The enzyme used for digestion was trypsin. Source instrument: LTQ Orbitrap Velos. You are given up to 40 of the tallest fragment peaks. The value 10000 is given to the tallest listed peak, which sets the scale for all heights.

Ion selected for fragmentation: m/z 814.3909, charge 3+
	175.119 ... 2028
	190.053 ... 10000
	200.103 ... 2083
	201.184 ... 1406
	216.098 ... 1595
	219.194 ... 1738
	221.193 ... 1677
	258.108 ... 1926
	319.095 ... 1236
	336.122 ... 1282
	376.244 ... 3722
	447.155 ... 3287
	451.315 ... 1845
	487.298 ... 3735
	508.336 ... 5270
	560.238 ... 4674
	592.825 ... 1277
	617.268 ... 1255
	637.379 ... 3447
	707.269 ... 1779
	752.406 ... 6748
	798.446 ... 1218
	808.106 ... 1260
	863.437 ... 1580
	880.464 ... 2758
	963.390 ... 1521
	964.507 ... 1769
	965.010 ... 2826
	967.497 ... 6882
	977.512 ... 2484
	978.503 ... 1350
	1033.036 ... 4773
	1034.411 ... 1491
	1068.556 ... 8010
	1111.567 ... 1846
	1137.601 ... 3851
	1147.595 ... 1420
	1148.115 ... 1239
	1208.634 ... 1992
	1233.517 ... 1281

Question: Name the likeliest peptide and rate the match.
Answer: (ac)-M(ox)EQLM(ox)QQAQAAGLSQDEGK(itraq8)
How sure: secure, 99%
Not ruled out: none close

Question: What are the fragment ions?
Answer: y1 (451.32), y2 (508.34), y3 (637.38), y4 (752.41), y5 (880.46), y6 (967.50), y8 (1137.60), y9 (1208.63), b1 (190.05), b2 (319.10), b3 (447.16), b4 (560.24), b5 (707.27), b7 (963.39), b8 (1034.41), b10 (1233.52), y5-17 (863.44), int. QA (200.10), int. SQ (216.10), int. EQ (258.11)

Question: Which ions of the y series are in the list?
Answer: y1, y2, y3, y4, y5, y6, y8 and y9.